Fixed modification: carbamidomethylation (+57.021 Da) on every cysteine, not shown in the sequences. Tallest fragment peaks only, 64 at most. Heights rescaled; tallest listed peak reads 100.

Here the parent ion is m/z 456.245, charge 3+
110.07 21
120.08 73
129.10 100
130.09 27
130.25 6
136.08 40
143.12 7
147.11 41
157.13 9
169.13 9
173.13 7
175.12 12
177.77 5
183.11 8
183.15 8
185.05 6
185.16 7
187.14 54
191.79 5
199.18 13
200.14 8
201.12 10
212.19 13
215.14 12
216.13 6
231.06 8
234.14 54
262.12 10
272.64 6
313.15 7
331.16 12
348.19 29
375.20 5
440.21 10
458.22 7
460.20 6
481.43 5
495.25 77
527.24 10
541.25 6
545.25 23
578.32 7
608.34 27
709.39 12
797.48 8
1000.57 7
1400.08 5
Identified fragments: y1 +K at 147.11, y2 +S at 234.14, y3 +N at 348.19, y4 +F at 495.25, y5 +I at 608.34, y6 +T at 709.39, b2 +DD at 231.06, b4 +KV at 458.22, b5 +S at 545.25, y1-H2O at 129.10, y1-NH3 at 130.09, y2-H2O at 216.13, b4-H2O at 440.21, b5-H2O at 527.24, a3 at 331.16, internal SI-CO at 173.13, internal SI-H2O at 183.11, internal IT-CO at 187.14, internal SI at 201.12, internal IT at 215.14, internal FN at 262.12, internal IFN at 375.20, imm(F) at 120.08
Peptide candidates:
1) DDKVSITIFNSK	0.99
Calculated monoisotopic mass: 1365.7140 Da
Matched intensity: 73%
Bonds covered: 9 of 11
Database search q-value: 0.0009
Peptide ends: one end was not made by the enzyme

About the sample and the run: Experimental condition: organism: human gut metagenome; material: feces. The proteins were cleaved with trypsin. Instrument used: Q Exactive HF.